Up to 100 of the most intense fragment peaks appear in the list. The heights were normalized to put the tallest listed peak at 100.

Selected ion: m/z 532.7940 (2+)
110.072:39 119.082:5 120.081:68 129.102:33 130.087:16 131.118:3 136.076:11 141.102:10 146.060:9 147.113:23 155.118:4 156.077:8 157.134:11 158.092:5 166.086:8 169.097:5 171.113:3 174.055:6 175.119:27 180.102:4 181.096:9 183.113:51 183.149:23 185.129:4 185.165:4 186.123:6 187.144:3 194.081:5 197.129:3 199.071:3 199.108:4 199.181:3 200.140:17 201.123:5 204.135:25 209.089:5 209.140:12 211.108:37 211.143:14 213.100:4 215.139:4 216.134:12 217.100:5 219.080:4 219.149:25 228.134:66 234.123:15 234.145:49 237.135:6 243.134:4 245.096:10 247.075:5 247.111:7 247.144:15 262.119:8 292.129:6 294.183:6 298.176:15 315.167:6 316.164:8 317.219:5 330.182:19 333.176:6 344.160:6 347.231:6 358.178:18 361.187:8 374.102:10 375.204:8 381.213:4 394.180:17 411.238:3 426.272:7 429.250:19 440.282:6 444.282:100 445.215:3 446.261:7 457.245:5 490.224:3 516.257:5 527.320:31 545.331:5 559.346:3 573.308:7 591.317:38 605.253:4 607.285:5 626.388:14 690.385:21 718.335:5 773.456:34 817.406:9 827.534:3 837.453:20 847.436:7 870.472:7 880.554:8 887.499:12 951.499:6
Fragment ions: {"y1 +K": 147.113, "y2 +S": 234.145, "y3 +I": 347.231, "y4 +P": 444.282, "y5 +M[Oxidation]": 591.317, "y6 +V": 690.385, "y7 +F": 837.453, "y8 +N": 951.499, "b2 +LN": 228.134, "b3 +F": 375.204, "y1-H2O": 129.102, "y1-NH3": 130.087, "y2-H2O": 216.134, "y4-H2O": 426.272, "y5-CH4SO": 527.320, "y5-H2O": 573.308, "y6-CH4SO": 626.388, "y7-CH4SO": 773.456, "y8-CH4SO": 887.499, "b2-NH3": 211.108, "b3-NH3": 358.178, "b4-NH3": 457.245, "a2": 200.140, "internal-PIS": 298.176, "internal-NFV": 361.187, "internal-FVM[Oxidation]": 394.180, "internal-M[Oxidation]PIS": 445.215, "F immonium": 120.081}
Suggested sequence: LNFVM[Oxidation]PISK
Certainty: 0.99
Alternatives: n/a
Precursor mass error: -0.1 ppm; Explained intensity: 53%; Bonds covered: 8 of 8; Precursor neutral mass: 1063.573 Da

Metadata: Organisms in this study: Spodoptera frugiperda and Trichoplusia ni. Recorded for this sample: strain: Sf21; material: cells; extract: tryptic peptides, high pH reversed-phase prefractionated; method: MaxQuant Andromeda peak list, HCD FTMS. Enzyme: trypsin. Peaks come from MaxQuant's processed lists, in which most multiply charged fragments are given as 1+.